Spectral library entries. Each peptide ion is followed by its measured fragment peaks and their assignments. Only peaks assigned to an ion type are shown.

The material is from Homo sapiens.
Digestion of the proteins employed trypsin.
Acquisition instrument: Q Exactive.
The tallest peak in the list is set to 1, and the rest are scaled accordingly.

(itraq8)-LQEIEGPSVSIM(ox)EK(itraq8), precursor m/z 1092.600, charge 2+
m/z=305.208, I=0.45 [intact tag]
m/z=390.298, I=0.18 [a1+]
m/z=418.293, I=1.00 [b1+]
m/z=451.316, I=0.70 [y1+]
m/z=546.352, I=0.40 [b2+]
m/z=663.392, I=0.19 [y3-CH4SO+]
m/z=675.394, I=0.72 [b3+]
m/z=788.475, I=0.35 [b4+]
m/z=863.512, I=0.16 [y5-CH4SO+]
m/z=917.518, I=0.34 [b5+]
m/z=974.541, I=0.22 [b6+]
Certainty: high

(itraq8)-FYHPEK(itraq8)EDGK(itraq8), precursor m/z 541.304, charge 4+
m/z=102.055, I=0.08 [Imm-E]
m/z=110.072, I=1.00 [Imm-H]
m/z=136.076, I=0.29 [Imm-Y]
m/z=305.208, I=0.19 [intact tag]
m/z=424.282, I=0.09 [a1+]
m/z=451.318, I=0.16 [y1+]
m/z=452.276, I=0.38 [b1+]
m/z=508.337, I=0.12 [y2+]
m/z=587.344, I=0.17 [a2+]
m/z=615.340, I=0.26 [b2+]
m/z=724.406, I=0.08 [a3+]
m/z=752.401, I=0.09 [b3+]
Certainty: high